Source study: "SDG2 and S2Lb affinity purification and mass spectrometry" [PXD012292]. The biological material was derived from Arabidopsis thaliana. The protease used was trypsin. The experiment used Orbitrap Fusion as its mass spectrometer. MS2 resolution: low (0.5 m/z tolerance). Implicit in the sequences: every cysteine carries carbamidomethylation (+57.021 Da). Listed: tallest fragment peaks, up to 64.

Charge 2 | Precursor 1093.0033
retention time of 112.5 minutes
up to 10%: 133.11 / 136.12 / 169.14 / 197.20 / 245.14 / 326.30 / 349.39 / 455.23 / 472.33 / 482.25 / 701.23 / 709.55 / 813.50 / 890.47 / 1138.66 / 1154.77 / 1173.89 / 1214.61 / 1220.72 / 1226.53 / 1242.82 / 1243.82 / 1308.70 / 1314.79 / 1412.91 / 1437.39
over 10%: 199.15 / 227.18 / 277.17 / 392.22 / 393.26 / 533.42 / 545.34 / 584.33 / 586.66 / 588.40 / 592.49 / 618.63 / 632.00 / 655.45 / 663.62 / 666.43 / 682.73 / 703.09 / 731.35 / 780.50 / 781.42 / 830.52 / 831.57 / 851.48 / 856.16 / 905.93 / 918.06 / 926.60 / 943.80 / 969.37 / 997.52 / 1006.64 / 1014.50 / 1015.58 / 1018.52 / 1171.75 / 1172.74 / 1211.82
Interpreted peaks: 392.22 [y3], 588.40 [y5], 1171.75 [y10], 545.34 [b5], 731.35 [b6], 830.52 [b7], 1014.50 [b9], 277.17 [y2-H2O], 227.18 [b2-NH3], 813.50 [b7-NH3], 926.60 [b8-NH3], 997.52 [b9-NH3], 393.26 [y3 isotope], 1015.58 [b9 isotope], 1172.74 [y10 isotope]
Likeliest peptide: NEDGEWVLAPVEEEPVPEF
Match probability: 0.90
Modified residues: none; Elemental formula: C99H141N21O35; Calculated mass: 2183.9899 Da; Error: +1.0 ppm; Matched intensity: 38%; Cleavages seen: 6 of 18